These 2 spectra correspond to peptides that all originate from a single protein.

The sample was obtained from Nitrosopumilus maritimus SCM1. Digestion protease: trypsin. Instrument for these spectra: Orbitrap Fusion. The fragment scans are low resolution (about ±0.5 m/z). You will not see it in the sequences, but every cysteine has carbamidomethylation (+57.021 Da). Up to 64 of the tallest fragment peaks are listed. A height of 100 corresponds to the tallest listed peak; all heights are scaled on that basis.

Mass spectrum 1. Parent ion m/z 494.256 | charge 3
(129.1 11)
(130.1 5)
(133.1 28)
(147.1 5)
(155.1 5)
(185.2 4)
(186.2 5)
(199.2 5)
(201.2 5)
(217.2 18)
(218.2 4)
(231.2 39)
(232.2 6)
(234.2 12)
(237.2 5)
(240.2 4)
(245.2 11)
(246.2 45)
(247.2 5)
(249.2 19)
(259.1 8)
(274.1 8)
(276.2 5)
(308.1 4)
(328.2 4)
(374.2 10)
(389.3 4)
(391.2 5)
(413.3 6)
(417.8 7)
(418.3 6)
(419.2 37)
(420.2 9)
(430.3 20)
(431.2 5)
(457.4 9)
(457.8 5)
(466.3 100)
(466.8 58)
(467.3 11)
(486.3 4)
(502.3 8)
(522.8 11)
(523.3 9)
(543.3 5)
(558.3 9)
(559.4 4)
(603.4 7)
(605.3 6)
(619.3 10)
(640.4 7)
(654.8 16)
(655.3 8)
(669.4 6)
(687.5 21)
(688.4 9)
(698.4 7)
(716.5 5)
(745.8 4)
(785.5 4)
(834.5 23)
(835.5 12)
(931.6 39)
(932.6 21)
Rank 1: EFCIPFEKPVSK
Probability correct: 99%
Fragment annotation: y1-H2O 129.1, y1 147.1, y2-NH3 217.2, y2 234.2, a2 249.2, b2-H2O 259.1, y4-NH3 413.3, y7++ 417.8, b3-H2O 419.2, b3-H2O iso1 420.2, y4 430.3, y4 iso1 431.2, y8-H2O++ 457.4, y8++ 466.3, y9++ 522.8, y5 558.3, y5 iso1 559.4, a5 619.3, y6-H2O 669.4, y6 687.5, y6 iso1 688.4, y7 834.5, y7 iso1 835.5, y8 931.6, y8 iso1 932.6

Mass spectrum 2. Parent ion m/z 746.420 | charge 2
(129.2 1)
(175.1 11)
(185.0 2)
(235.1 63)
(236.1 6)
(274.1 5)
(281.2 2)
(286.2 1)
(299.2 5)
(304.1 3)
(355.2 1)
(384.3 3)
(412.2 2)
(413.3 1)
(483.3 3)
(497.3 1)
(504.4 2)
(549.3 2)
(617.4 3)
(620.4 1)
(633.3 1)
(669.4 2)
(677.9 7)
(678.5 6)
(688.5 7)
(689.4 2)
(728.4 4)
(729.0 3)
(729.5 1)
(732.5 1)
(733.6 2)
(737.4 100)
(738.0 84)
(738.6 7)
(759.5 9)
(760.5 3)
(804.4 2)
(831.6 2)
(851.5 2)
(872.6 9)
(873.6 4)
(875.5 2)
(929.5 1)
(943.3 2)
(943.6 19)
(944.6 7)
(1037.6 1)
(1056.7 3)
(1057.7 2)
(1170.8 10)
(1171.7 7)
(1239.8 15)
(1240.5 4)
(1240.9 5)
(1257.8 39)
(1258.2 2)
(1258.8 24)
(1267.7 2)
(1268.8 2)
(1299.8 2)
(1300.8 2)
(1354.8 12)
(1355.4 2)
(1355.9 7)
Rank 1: HPSNIALAAITLDR
Probability correct: 99%
Fragment annotation: y1 175.1, b2 235.1, b3-H2O 304.1, y4 504.4, y5 617.4, y13++ 677.9, y6 688.5, y6 iso1 689.4, b7 733.6, precursor-H2O++ 737.4, y7 759.5, y7 iso1 760.5, b8 804.4, y8 872.6, y8 iso1 873.6, b9 875.5, y9 943.6, y9 iso1 944.6, y10 1056.7, y10 iso1 1057.7, y11 1170.8, y11 iso1 1171.7, y12-H2O 1239.8, y12 1257.8, b13-H2O 1299.8, b13-NH3 1300.8, y13 1354.8

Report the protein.
Luciferase family protein (Nmar_1109, A9A4M7).

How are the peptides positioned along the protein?
HPSNIALAAITLDR (89-102), EFCIPFEKPVSK (122-133).

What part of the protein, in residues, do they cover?
26 of 368 residues (7%).